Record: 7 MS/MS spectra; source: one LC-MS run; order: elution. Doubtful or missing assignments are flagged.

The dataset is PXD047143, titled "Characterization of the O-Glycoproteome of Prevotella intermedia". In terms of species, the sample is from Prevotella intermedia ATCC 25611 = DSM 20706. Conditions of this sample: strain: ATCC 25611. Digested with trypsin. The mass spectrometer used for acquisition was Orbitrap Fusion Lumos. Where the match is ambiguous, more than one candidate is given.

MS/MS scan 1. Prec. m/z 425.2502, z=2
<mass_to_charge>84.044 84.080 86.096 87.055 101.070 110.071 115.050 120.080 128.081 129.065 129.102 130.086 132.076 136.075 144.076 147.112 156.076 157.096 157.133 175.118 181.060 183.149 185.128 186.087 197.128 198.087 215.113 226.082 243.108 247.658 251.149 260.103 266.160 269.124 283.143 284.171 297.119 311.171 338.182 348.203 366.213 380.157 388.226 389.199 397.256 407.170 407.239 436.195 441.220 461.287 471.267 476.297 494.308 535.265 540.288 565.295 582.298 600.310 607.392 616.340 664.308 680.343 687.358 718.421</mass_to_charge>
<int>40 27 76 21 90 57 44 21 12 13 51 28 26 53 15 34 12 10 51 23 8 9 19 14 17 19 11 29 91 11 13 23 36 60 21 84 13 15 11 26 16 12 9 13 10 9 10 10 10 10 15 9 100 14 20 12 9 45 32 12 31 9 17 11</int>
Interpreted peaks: y1 +K = 147.11 | y2 +H = 284.17 | y3 +I = 397.26 | y4 +P = 494.31 | y4 2+ = 247.66 | y5 +L = 607.39 | b2 +GG = 115.05 | b3 +Q = 243.11 | y1-H2O = 129.10 | y1-NH3 = 130.09 | y2-H2O = 266.16 | y4-H2O = 476.30 | y6-NH3 = 718.42 | y7-NH3 2+ = 388.23 | b3-NH3 = 226.08 | b4-H2O = 338.18 | a2 = 87.06 | a3 = 215.11 | int(PIH) = 348.20 | int(LPIH) = 461.29 | Imm-Q-NH3 = 84.04 | Imm-K-NH3 = 84.08 | Imm-L/I = 86.10 | Imm-Q = 101.07 | Imm-H = 110.07
Potential peptides:
1. GGQLPIHK | confident, 99%

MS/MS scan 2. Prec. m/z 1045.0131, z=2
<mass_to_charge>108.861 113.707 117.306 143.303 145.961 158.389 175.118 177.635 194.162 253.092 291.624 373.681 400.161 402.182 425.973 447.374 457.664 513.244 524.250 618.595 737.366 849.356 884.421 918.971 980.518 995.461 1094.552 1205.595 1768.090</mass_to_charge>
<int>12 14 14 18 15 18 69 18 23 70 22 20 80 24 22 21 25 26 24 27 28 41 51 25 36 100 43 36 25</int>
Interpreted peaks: y8 = 995.46 | y10 +PI = 1205.60 | y15 2+ = 918.97 | b2 +DH = 253.09 | b3 +F = 400.16 | b4 +L = 513.24 | b7 +KNE = 884.42 | b9 +PI = 1094.55 | b6-H2O = 737.37
Potential peptides:
1. DHFLKNEPIPSKEDEYK | fairly confident, 90%

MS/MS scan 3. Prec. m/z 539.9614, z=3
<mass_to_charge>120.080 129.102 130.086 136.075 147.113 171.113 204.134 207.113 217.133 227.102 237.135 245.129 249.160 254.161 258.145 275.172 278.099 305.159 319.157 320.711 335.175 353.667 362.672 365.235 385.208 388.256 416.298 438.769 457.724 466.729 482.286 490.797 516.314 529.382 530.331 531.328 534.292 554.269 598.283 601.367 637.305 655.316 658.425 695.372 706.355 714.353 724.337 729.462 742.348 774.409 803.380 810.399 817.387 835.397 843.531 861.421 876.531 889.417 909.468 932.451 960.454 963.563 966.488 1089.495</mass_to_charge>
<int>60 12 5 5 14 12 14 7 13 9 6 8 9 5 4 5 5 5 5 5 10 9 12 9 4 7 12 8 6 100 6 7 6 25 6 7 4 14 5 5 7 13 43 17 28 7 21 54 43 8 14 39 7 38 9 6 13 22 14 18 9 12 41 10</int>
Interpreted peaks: y1 +K = 147.11 | y3 +LR = 416.30 | y4 +L = 529.38 | y5 +E = 658.43 | y6 +A = 729.46 | y6 2+ = 365.24 | y7 +F = 876.53 | y7 2+ = 438.77 | y8 +S = 963.56 | y8 2+ = 482.29 | b2 +RP = 254.16 | b5 +ENG = 554.27 | b6 +T = 655.32 | b7 +S = 742.35 | b8 +F = 889.42 | b9 +A = 960.45 | b10 +E = 1089.50 | y1-H2O = 129.10 | y1-NH3 = 130.09 | y5-H2O 2+ = 320.71 | b2-NH3 = 237.14 | b6-H2O = 637.31 | b6-H2O 2+ = 319.16 | b7-H2O = 724.34 | b7-H2O 2+ = 362.67 | a7 = 714.35 | a8 = 861.42 | precursor-NH3 3+ = 534.29 | int(PE) = 227.10 | Imm-F = 120.08
Potential peptides:
1. RPENGTSFAELLRK | confident, 99%
Looks chimeric with: FPEGTNVMGK (2+), giving y2 = 204.13 | b2 = 245.13 | y3 = 335.18 | y7 = 706.36 | y8 = 835.40 | y9 = 932.45

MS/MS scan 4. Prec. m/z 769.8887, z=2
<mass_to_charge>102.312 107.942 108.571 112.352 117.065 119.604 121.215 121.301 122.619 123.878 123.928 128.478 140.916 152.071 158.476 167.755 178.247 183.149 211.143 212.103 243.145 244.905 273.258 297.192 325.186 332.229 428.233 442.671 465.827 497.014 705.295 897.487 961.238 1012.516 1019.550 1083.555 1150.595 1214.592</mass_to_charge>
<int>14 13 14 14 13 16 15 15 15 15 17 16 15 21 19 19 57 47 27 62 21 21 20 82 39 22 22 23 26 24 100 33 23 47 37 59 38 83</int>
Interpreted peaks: y3 +GKK = 332.23 | y8 = 897.49 | y9 +D = 1012.52 | y10 +A = 1083.56 | y11 +M = 1214.59 | b3 +GGP = 212.10 | b4 +I = 325.19 | y10-CH4SO = 1019.55 | y11-CH4SO = 1150.60 | a4 = 297.19
Potential peptides:
1. GGPIMADAYAM[Oxidation]LGKK | fairly confident, 90%

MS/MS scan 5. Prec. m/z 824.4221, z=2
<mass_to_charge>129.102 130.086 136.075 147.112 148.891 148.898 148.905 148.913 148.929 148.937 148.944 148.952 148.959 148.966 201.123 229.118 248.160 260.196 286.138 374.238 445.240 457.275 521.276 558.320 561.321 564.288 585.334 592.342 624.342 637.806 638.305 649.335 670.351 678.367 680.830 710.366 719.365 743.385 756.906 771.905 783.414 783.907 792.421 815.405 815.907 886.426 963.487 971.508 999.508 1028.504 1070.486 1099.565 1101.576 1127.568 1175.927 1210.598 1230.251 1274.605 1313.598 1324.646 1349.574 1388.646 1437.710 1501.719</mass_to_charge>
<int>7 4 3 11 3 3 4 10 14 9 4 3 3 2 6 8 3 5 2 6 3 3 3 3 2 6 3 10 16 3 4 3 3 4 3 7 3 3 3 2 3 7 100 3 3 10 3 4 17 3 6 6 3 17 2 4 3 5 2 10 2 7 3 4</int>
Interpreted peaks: y1 +K = 147.11 | y2 +I = 260.20 | y3 +N = 374.24 | y4 +M[Oxidation] = 521.28 | y5 +Q = 649.34 | y10 2+ = 624.34 | y12 2+ +GD = 710.37 | b2 +VE = 229.12 | b3 +G = 286.14 | b6 +DLR = 670.35 | b8 +SE = 886.43 | b9 +I = 999.51 | b10 +Q = 1127.57 | b10 2+ = 564.29 | b11 +M[Oxidation] = 1274.61 | b11 2+ = 637.81 | b12 +N = 1388.65 | b13 +I = 1501.72 | y1-H2O = 129.10 | y1-NH3 = 130.09 | y4-CH4SO = 457.28 | y5-CH4SO = 585.33 | y10-CH4SO 2+ = 592.34 | y12-CH4SO 2+ = 678.37 | b11-CH4SO = 1210.60 | b12-CH4SO = 1324.65 | a2 = 201.12 | a9 = 971.51 | precursor-CH4SO 2+ = 792.42 | precursor-NH3 2+ = 815.91 | b11 2+ iso1 = 638.31
Potential peptides:
1. VEGDLRSEIQM[Oxidation]NIK | confident, 99%

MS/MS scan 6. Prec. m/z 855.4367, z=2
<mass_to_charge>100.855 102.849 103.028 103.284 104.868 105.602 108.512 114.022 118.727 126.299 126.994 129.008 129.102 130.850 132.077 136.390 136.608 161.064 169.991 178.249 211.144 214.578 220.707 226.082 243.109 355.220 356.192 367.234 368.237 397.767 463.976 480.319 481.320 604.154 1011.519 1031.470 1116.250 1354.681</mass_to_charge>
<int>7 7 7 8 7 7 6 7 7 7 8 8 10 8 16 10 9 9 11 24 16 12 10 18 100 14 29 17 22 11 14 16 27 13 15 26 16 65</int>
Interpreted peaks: y8 = 1031.47 | y11 +PII = 1354.68 | b2 +NQ = 243.11 | b3 +I = 356.19 | y1-H2O = 129.10 | b2-NH3 = 226.08
Potential peptides:
1. NQIPIIYNVC[Carbamidomethyl]NYAK | tentative, 60%
2. something unlisted | tentative, 40%

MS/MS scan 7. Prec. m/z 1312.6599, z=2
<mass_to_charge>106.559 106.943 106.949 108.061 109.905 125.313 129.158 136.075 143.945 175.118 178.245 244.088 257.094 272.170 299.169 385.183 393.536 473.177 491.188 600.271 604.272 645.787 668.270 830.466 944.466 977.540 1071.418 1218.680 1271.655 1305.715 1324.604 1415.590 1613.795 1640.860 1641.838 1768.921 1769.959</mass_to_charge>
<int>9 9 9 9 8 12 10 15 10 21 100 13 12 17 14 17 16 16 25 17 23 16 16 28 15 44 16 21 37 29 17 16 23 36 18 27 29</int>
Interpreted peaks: y1 +R = 175.12 | y7 = 830.47 | y8 +F = 977.54 | y10 +QL = 1218.68 | y11 +S = 1305.72 | y14 +TSF = 1640.86 | y15 +Q = 1768.92 | b3 +QQQ = 385.18
Potential peptides:
1. QQQPNM[Oxidation]IQTSFSQLFSNIDLIR | fairly confident, 90%